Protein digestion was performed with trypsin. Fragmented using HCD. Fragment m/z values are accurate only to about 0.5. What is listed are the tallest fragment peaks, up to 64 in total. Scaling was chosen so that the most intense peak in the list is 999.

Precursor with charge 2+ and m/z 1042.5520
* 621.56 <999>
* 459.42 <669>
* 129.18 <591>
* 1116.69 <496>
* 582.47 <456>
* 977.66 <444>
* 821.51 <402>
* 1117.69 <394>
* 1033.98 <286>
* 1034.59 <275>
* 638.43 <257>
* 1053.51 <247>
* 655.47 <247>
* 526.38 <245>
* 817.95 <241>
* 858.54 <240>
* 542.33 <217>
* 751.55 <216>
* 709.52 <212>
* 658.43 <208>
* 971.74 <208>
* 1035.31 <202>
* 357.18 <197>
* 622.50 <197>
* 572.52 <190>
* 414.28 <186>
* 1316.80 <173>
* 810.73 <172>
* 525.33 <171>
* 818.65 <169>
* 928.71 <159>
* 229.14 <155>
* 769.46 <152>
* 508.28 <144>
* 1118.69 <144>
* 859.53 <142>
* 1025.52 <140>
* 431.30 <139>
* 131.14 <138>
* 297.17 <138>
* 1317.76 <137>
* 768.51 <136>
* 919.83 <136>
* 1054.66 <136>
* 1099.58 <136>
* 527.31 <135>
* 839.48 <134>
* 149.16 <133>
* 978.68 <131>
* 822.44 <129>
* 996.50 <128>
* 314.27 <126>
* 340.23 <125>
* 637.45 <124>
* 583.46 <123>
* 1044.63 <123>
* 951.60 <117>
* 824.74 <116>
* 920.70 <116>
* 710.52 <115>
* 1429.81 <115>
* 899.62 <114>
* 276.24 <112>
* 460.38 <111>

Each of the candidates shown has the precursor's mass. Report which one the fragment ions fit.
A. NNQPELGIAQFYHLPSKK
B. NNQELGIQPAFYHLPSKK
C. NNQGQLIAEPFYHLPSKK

C - NNQGQLIAEPFYHLPSKK.

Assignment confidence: 0.99
Fragment assignments: {"y4": 459.42, "y5": 572.52, "y6": 709.52, "y9": 1116.69, "y11": 1316.80, "y12": 1429.81, "y16^2": 928.71, "b2": 229.14, "b3": 357.18, "b4": 414.28, "b5": 542.33, "b6": 655.47, "b7": 768.51, "b8": 839.48, "y1-H2O": 129.18, "b3-NH3": 340.23, "b5-NH3": 525.33, "b6-H2O": 637.45, "b6-NH3": 638.43, "b7-NH3": 751.55, "b8-H2O": 821.51, "b9-NH3": 951.60, "y4 isotope": 460.38, "y6 isotope": 710.52, "y9 isotope": 1117.69, "y11 isotope": 1317.76}